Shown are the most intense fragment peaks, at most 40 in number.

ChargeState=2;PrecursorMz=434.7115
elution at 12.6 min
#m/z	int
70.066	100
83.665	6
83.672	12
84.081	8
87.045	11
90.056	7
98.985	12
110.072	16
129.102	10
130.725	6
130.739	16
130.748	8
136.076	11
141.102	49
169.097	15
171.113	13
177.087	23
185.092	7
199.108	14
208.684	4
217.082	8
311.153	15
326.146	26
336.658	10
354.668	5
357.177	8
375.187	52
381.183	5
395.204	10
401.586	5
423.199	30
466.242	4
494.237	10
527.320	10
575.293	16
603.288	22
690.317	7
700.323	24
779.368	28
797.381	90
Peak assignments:
90.056: y1 +A
177.087: y2 +S
375.187: y4 +PT
700.323: y7 +STH
797.381: y8 +P
169.097: b2 +AP
357.177: b4 +ST
494.237: b5 +H
779.368: b8 +PTS
381.183: b8-H2O²⁺
141.102: a2
466.242: a5
171.113: internal-PT-CO
185.092: internal-PS
199.108: internal-PT
326.146: internal-STH
423.199: internal-PSTH
70.066: immonium P
110.072: immonium H
Best hit: APSTHPTSA
Match confidence: 99%
Formula: C36H57N11O14 | Precursor mass error: -0.2 ppm | Share of listed intensity explained: 71% | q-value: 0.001 | Protein: Agrin (AGRN, O00468) | Protein positions: 974-982 | Neutral mass: 867.408 Da | Order taken from the database: S3-T4, P6-T7

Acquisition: The sample derives from Homo sapiens. The sample: material: ovarian tumor tissue; clinical group: high-grade serous ovarian carcinoma; extract: MHC class I immunoprecipitated peptides (W6/32). Enzyme: none (no digestion step). The instrument in this experiment was Q Exactive HF.